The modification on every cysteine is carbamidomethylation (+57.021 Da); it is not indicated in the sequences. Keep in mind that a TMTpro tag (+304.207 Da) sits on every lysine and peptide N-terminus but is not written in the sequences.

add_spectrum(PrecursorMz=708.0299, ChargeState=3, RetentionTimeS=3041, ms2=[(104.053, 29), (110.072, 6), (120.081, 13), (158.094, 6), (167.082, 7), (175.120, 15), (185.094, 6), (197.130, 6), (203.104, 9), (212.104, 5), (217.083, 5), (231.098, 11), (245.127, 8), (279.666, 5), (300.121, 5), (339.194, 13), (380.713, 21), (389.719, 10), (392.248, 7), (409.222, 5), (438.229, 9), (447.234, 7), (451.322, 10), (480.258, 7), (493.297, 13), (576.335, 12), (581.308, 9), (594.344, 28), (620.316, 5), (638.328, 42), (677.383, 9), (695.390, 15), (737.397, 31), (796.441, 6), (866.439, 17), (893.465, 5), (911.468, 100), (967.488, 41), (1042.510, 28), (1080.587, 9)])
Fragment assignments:
911.468 → b6
638.328 → y6
967.488 → y9
737.397 → y7
104.053 → Imm-M
594.344 → b3
1042.510 → b7
866.439 → y8
175.120 → y1
695.390 → b4
120.081 → Imm-F
493.297 → b2
576.335 → b3-H2O
231.098 → internal TE
581.308 → y5
203.104 → internal TT
677.383 → b4-H2O
245.127 → y2-NH3
480.258 → y4
392.248 → b1
158.094 → y1-NH3
796.441 → b5
185.094 → internal TT-H2O
217.083 → internal TD
409.222 → y3
620.316 → y6-H2O
893.465 → b6-H2O
Candidate: STTTTDMITEVGTAFSR (almost certain)
Mods: only the fixed ones; Elemental formula: C83[13C]7H149N21[15N]2O33S; Monoisotopic mass: 2121.0584 Da; Precursor mass error: +4.4 ppm; Matched intensity: 81%; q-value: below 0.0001; From protein: ATP-dependent (S)-NAD(P)H-hydrate dehydratase (Naxd, Q9CZ42); Taxon: Mus musculus

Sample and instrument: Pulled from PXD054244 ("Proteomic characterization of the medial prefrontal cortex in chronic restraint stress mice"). The biological source of the sample is Mus musculus. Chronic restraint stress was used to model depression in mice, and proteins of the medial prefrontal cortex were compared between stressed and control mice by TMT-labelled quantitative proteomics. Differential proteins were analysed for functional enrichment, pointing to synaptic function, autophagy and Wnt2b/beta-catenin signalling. Experimental condition: material: medial prefrontal cortex. Protein digestion was performed with trypsin. For these measurements the instrument was Orbitrap Fusion Lumos.